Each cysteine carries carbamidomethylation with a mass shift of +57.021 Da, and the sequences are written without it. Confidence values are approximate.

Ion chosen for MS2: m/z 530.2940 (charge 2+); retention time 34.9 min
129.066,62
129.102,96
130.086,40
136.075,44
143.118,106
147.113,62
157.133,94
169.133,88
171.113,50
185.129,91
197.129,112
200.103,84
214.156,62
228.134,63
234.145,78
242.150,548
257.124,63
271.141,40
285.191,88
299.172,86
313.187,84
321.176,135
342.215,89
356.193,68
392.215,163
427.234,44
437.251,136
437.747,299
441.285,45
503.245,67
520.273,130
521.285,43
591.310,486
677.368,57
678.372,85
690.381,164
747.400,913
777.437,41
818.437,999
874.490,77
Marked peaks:
| m/z | ion |
|---|---|
| 129.07 | b2 |
| 129.10 | y1-H2O |
| 130.09 | y1-NH3 |
| 143.12 | GI-CO internal |
| 147.11 | y1 |
| 157.13 | IA-CO internal |
| 171.11 | GI internal |
| 185.13 | IA internal |
| 200.10 | AQ internal |
| 214.16 | a3 |
| 228.13 | AGV internal |
| 234.15 | y2 |
| 242.15 | b3 |
| 271.14 | AQA internal |
| 285.19 | a4 |
| 299.17 | VAQ internal |
| 313.19 | b4 |
| 321.18 | y3 |
| 356.19 | GVAQ internal |
| 392.22 | y4 |
| 503.25 | y5-NH3 |
| 520.27 | y5 |
| 521.29 | p-H2O^2 |
| 591.31 | y6 |
| 690.38 | y7 |
| 747.40 | y8 |
| 818.44 | y9 |
Candidates:
  AGIAGVAQASSK	almost certain, 99%
PTMs: none
Calculated monoisotopic mass: 1058.5720 Da
Precursor mass error: +1.3 ppm
Explained intensity: 81%
Backbone bonds with an ion: 10 of 11
Protein: Serpin domain-containing protein (RvY_16493-1, A0A1D1VZH5)
Position in protein: 132-143
Taxon: Ramazzottius varieornatus

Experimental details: Species listed for the study: Ramazzottius varieornatus and Hypsibius exemplaris. Sample conditions: material: storage cells; treatment: starved 48 h. Proteolytic enzyme: trypsin. These are HCD spectra acquired on Orbitrap Exploris 480.